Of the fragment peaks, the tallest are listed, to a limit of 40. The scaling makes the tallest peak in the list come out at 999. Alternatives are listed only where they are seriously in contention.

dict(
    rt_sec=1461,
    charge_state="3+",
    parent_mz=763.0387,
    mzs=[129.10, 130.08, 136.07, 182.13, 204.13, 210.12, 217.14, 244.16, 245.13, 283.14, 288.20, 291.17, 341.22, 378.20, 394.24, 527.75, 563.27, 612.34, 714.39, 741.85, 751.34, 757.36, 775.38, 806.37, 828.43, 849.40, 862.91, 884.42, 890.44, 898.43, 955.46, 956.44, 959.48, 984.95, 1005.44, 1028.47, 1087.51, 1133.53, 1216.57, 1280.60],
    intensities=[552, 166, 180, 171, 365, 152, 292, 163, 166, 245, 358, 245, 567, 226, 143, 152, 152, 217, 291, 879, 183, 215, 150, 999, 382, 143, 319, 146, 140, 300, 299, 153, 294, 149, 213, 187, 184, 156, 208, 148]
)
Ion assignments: no ion series assigned
Assignment: not identified

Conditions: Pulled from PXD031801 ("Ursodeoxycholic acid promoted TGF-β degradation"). The sample was prepared from Mus musculus. Proteolysis was carried out with trypsin. The instrument was Orbitrap Fusion Lumos, and the fragmentation method was HCD.